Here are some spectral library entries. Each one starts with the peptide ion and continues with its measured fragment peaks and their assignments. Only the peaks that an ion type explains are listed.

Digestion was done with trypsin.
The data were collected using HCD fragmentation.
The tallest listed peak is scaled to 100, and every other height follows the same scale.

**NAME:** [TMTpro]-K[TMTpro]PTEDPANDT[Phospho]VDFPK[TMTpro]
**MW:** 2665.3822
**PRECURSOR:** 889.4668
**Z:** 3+
(274.688, 5) = y2++
(305.212, 12) = intact tag
(369.260, 19) = b1++
(451.317, 28) = y1
(532.830, 7) = b4++
(548.370, 100) = y2
(590.344, 99) = b5++
(674.389, 7) = b7++
(695.437, 41) = y3
(731.409, 7) = b8++
(731.911, 8) = b8++ isotope
(737.512, 36) = b1
(788.923, 13) = b9++
(810.463, 26) = y4
(830.440, 21) = b10-H3PO4++
(830.941, 30) = b10-H3PO4++ isotope
(856.801, 5) = prec-H3PO4+++
(909.531, 11) = y5
(937.487, 9) = b12-H3PO4++
(937.988, 14) = b12-H3PO4++ isotope
(992.568, 9) = y6-H3PO4
(1107.593, 5) = y7-H3PO4
(1179.678, 23) = b5
(1389.723, 11) = y10-H3PO4
(1390.727, 15) = y10-H3PO4 isotope
//
Certainty: 99%